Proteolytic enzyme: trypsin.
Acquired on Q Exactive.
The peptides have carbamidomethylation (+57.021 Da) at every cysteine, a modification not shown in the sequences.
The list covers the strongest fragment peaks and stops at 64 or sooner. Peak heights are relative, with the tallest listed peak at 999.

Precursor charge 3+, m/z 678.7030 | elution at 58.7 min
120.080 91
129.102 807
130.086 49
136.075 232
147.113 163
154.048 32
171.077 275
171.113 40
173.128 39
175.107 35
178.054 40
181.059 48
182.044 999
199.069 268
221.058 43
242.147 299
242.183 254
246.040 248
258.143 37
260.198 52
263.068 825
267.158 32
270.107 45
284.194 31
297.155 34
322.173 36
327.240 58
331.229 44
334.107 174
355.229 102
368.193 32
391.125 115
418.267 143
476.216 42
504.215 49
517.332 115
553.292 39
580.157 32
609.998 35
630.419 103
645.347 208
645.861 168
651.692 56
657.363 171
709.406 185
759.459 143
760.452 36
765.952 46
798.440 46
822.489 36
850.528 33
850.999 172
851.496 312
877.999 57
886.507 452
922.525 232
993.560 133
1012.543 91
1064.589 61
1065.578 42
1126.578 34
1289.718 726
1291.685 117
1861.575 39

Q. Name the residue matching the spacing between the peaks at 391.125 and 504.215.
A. For a gap of 113.090, the match is leucine or isoleucine (L/I), with residue mass 113.084.

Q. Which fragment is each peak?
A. y1 +K (147.113); y2 +L (260.198); y3 +A (331.229); y4 +S (418.267); y5 +V (517.332); y6 +L (630.419); y7 +E (759.459); y8 +Y (922.525); y9 +A (993.560); y10 +A (1064.589); y12 +PQ (1289.718); y12++ (645.347); y13++ +K (709.406); y14++ +L (765.952); y15++ +L (822.489); y16++ +G (850.999); y17++ +A (886.507); b2 +DM(+15.99) (263.068); b3 +A (334.107); b4 +G (391.125); b5 +L (504.215); y1-H2O (129.102); y1-NH3 (130.086); y17-NH3++ (877.999); b2-CH4SO (199.069); b3-CH4SO (270.107); a5 (476.216); int GL (171.113); int AGL (242.147); int VSA (258.143); int PQA (297.155); int PQAA (368.193); imm. Y (136.075); y16++ isotope (851.496)

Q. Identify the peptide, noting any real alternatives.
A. DM(+15.99)AGLLKPQAAYELVSALK
Match probability: 99%

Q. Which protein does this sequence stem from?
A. Pyruvate carboxylase (pyc, Q9KWU4), residues 713 to 731.